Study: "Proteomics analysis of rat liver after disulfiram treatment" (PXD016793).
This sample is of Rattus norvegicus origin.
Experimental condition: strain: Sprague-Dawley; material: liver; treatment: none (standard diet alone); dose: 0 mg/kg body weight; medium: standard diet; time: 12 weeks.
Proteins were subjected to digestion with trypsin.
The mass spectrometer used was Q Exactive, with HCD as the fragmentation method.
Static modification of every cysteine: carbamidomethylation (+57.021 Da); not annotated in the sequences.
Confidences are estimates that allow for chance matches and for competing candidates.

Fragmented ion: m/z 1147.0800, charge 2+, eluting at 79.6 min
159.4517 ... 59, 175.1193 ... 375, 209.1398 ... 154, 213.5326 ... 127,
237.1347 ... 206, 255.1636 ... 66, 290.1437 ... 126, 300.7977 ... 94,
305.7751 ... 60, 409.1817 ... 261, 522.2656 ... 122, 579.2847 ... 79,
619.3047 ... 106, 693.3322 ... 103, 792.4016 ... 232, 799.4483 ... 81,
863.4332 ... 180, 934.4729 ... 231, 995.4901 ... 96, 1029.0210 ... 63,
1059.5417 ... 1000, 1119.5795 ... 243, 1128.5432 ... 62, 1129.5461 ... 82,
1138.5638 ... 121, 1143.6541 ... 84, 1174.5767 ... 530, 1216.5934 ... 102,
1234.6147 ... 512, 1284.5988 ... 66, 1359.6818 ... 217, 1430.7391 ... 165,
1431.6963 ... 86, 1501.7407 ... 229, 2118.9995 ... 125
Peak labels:
mz,ion
175.1193,y1+ +R
290.1437,y2+ +D
619.3047,y5+ +SIE
1059.5417,y10+
1174.5767,y11+ +D
1359.6818,y13+ +GK
1430.7391,y14+ +A
1501.7407,y15+ +A
1029.0210,y21++
237.1347,b2+ +HV
409.1817,b4+ +GD
522.2656,b5+ +L
579.2847,b6+ +G
693.3322,b7+ +N
792.4016,b8+ +V
863.4332,b9+ +A
934.4729,b10+ +A
1119.5795,b12+ +GK
1234.6147,b13+ +D
2118.9995,b22+
1216.5934,b13-H2O+
209.1398,a2+
1138.5638,precursor-NH3++
Call: HVGDLGNVAAGKDGVANVSIEDR
Match probability: 99%
Modified residues: none; Mass error: -0.2 ppm; Matched intensity: 85%; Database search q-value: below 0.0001